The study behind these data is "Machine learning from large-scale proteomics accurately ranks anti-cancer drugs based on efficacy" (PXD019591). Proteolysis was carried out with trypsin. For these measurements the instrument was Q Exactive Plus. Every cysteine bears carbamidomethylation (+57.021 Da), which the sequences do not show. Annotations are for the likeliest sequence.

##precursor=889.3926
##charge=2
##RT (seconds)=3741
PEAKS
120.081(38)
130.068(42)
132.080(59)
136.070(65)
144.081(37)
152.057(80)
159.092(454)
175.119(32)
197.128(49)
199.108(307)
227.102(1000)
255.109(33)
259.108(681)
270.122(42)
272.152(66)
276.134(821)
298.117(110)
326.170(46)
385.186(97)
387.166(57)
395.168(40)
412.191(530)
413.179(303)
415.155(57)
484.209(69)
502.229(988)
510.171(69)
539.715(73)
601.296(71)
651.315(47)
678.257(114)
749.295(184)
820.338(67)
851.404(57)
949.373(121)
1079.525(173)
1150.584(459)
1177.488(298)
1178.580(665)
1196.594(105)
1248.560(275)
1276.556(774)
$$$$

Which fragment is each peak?
276.134: y2 +WA
502.229: y4 +PE
601.296: y5 +V
510.171: b4
678.257: b6 +PA
749.295: b7 +A
820.338: b8 +A
949.373: b9 +E
539.715: b10++ +E
1177.488: b11 +V
1276.556: b12 +V
387.166: y3-H2O
255.109: b2-NH3
412.191: b4-H3PO4
651.315: b7-H3PO4
851.404: b9-H3PO4
1079.525: b11-H3PO4
1178.580: b12-H3PO4
1248.560: a12
197.128: internal VP
199.108: internal PE-CO
227.102: internal PE
326.170: internal VPE
395.168: internal PEW-H2O
413.179: internal PEW
159.092: imm. W

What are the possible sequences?
DRAS(+79.97)PAAAEEVVPEWA
How sure: high, 99%

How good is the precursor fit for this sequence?
Computed m/z 889.3933, giving -0.8 ppm error.

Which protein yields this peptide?
Synaptopodin (SYNPO, Q8N3V7), residues 682 to 697.

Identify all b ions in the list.
b4, b6, b7, b8, b9, b10, b11 and b12.